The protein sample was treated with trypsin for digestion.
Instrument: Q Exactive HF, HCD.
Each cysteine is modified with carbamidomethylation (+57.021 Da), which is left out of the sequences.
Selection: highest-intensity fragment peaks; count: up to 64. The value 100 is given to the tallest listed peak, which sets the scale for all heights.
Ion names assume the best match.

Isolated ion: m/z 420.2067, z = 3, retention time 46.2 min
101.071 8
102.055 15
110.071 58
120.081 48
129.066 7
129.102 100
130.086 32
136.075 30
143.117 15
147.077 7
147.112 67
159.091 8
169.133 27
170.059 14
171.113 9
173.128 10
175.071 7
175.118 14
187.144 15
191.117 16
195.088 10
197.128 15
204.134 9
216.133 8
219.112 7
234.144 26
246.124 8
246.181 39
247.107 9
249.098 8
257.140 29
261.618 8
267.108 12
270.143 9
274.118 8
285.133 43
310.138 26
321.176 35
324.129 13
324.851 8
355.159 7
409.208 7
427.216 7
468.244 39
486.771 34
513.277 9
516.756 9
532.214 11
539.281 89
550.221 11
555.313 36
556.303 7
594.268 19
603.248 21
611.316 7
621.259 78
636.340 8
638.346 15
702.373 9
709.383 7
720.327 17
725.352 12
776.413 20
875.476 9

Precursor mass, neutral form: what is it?
The neutral mass is 1257.598 Da, from (m/z − 1.00728) × 3.

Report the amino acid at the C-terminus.
Residue: lysine (K).

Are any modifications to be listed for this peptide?
No, there is none to report.

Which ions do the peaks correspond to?
m/z 102.055: a1
m/z 110.071: immonium H
m/z 120.081: immonium F
m/z 129.102: y1-H2O
m/z 130.086: y1-NH3
m/z 143.117: int(AV-CO)
m/z 147.077: int(SS-CO)
m/z 147.112: y1
m/z 171.113: int(AV)
m/z 175.071: int(SS)
m/z 191.117: int(AF-CO)
m/z 195.088: int(HG)
m/z 216.133: y2-H2O
m/z 219.112: int(AF)
m/z 234.144: y2
m/z 249.098: b2-H2O
m/z 267.108: b2
m/z 270.143: y5++
m/z 321.176: y3
m/z 324.129: b3
m/z 355.159: int(GPEA)
m/z 468.244: y4
m/z 532.214: b5-H2O
m/z 539.281: y5
m/z 550.221: b5
m/z 603.248: b6-H2O
m/z 621.259: b6
m/z 638.346: y6
m/z 709.383: y7
m/z 720.327: b7

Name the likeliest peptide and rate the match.
1. EHGPEAVAFSSK (prob. 99%)

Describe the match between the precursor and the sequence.
We calculate m/z 420.2069, so the error is -0.6 ppm.

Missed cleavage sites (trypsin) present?
The peptide contains none.